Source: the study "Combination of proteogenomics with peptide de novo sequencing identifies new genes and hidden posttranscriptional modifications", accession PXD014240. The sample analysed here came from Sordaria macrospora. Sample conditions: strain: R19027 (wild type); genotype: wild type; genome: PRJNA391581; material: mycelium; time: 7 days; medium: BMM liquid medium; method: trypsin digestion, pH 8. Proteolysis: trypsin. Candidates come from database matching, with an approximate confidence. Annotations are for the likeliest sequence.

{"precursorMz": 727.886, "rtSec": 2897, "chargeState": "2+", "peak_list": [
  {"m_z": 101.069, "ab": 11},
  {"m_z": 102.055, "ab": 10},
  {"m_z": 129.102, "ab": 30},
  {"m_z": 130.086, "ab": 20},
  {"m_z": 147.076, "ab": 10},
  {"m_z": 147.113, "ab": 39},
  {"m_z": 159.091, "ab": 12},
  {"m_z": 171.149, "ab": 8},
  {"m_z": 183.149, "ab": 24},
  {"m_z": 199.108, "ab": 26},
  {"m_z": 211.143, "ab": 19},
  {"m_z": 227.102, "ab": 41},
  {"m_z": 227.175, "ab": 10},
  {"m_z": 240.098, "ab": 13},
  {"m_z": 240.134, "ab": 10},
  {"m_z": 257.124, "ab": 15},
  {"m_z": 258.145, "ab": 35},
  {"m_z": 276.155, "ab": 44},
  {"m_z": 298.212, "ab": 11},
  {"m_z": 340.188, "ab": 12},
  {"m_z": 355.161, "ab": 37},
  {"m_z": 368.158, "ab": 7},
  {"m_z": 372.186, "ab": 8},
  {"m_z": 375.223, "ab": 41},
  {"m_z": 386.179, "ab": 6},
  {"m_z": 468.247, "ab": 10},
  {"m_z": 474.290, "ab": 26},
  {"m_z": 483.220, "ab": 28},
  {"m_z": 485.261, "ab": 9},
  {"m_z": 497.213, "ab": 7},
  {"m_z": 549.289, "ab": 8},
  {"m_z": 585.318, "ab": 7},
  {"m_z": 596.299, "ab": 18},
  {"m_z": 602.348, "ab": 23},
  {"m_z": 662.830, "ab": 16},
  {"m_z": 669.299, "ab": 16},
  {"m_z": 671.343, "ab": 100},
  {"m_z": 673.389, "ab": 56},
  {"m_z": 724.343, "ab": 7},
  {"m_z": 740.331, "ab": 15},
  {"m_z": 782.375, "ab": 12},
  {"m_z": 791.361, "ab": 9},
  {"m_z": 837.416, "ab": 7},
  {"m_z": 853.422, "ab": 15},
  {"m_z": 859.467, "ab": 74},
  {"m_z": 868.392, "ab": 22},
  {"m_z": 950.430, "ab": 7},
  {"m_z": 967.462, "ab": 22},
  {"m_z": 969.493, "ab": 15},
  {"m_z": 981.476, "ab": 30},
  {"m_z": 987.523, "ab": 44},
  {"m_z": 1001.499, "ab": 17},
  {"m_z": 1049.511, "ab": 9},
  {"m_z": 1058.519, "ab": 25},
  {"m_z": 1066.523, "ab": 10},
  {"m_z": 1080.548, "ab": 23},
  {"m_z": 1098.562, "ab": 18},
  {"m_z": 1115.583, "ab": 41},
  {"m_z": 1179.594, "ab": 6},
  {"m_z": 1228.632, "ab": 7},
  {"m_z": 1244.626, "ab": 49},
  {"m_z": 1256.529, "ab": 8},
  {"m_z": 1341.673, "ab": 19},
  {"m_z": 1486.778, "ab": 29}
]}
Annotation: 671.343 is y11^2; 859.467 is y7; 673.389 is y6; 1244.626 is y10; 987.523 is y8; 276.155 is y2; 227.102 is int. PE; 1115.583 is y9; 375.223 is y3; 147.113 is y1; 355.161 is int. PEQ; 258.145 is y2-18; 129.102 is y1-18; 981.476 is b8; 483.220 is int. PEQQ; 474.290 is y4; 199.108 is int. PE-28; 183.149 is a2; 602.348 is y5; 1080.548 is b9; 130.086 is y1-17; 211.143 is b2; 1341.673 is y11; 1098.562 is y9-17; 596.299 is b5; 669.299 is int. PEQQW; 662.830 is y11-17^2; 257.124 is int. QQ; 740.331 is int. PEQQWA; 853.422 is b7; 159.091 is immonium W; 340.188 is b3; 782.375 is b6; 102.055 is immonium E; 468.247 is b4; 485.261 is y8-18^2; 549.289 is y9-18^2; 585.318 is y5-17; 386.179 is int. QWA
Call: IPEQQWAQVVEK, 0.99
Chemical formula: C66H103N17O20
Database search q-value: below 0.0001
Termini: one end was not made by the enzyme